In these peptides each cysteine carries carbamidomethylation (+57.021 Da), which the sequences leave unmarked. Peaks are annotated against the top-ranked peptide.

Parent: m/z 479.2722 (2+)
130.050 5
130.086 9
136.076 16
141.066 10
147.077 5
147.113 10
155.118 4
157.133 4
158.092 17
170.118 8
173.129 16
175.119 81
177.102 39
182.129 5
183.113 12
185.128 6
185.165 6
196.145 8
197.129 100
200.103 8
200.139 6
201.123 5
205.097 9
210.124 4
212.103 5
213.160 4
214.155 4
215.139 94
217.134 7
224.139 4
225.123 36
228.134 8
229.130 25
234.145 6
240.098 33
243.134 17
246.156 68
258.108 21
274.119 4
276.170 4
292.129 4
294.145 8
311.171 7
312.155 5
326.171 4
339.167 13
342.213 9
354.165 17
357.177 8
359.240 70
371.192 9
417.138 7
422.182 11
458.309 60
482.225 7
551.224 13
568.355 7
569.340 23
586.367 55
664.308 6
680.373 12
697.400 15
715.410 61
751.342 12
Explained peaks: 175.119 -> y1 +R, 246.156 -> y2 +A, 359.240 -> y3 +I, 715.410 -> y6 +NEL, 243.134 -> b2 +EL, 357.177 -> b3 +N, 158.092 -> y1-NH3, 229.130 -> y2-NH3, 342.213 -> y3-NH3, 697.400 -> y6-H2O, 225.123 -> b2-H2O, 339.167 -> b3-H2O, 215.139 -> a2, 157.133 -> int(IA-CO), 185.128 -> int(IA), 200.139 -> int(LN-CO), 228.134 -> int(LN)
Proposed sequence: ELNELIAR
Certainty: very likely, 95%
Mods: none
Calculated mass: 956.5291 Da
Explained intensity: 46%
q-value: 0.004
Protein: Calmodulin like 5 (CALML5, A0A9L0RU14)
Location: 101-108
Protein's organism: Equus caballus
Order taken from the database: E1-L2, E4-L5

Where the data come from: Sample from Equus caballus. The sample: material: synovial fluid; health: osteoarthritis; extract: ProteoMiner low-abundance protein enrichment, on-bead tryptic digest. Cleavage enzyme: trypsin. The instrument in this experiment was Q Exactive.